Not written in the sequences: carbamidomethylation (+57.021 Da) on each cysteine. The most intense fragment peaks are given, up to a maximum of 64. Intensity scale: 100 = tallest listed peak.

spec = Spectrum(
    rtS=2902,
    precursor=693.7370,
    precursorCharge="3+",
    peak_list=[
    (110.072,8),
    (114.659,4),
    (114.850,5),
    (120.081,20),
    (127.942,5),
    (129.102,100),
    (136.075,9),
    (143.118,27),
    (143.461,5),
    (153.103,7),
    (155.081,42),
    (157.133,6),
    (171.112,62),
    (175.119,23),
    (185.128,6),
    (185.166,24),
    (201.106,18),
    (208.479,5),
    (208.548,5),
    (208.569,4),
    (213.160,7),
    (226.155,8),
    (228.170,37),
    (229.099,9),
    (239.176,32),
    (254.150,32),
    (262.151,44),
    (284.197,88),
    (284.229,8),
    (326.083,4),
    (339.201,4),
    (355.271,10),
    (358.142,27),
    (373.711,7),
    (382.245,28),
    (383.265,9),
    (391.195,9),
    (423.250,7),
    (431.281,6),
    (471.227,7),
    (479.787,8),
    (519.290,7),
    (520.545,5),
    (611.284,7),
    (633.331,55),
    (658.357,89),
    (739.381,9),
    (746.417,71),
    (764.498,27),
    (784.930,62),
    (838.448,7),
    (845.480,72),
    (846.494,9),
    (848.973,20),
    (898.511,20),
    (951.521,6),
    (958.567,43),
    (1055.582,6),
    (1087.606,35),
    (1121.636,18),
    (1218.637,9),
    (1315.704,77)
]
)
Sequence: VAIVKPGVPMEIVLNKESR
Probability: 99%
Modified residues: none
Formula: C93H163N25O26S
Theoretical neutral mass: 2078.1922 Da
Explained intensity: 82%
Bond coverage: 15 of 18
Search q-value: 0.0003
Measured neutral mass: 2078.189 Da
Order taken from the database: V1-A2, P6-V8
Fragment assignments: a2 143.118 | b2-H2O 153.103 | PG internal 155.081 | AI-CO internal 157.133 | b2 171.112 | y1 175.119 | AI internal 185.128 | IV-CO internal 185.166 | PM-CO internal 201.106 | IV internal 213.160 | KP internal 226.155 | VK internal 228.170 | PM internal 229.099 | PGV internal 254.150 | y2 262.151 | b3 284.197 | a4 355.271 | PME internal 358.142 | y6++ 373.711 | VKPG internal 382.245 | b4 383.265 | y3 391.195 | y7++ 423.250 | b9++ 431.281 | PMEI internal 471.227 | y8++ 479.787 | y4 519.290 | PGVPME internal 611.284 | y5 633.331 | y11++ 658.357 | y6 746.417 | b8 764.498 | y14++ 784.930 | y7 845.480 | y15++ 848.973 | y16++ 898.511 | y8 958.567 | y9 1087.606 | b11 1121.636 | y10 1218.637 | y11 1315.704

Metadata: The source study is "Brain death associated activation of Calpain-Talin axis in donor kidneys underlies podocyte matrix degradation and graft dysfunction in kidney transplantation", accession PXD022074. The sample material stems from Homo sapiens. Conditions of this sample: run type: fraction series; material: kidney cortex biopsy, pooled; fraction: gel slice 06. The proteins had been digested by trypsin. The mass spectrometer was Q Exactive HF.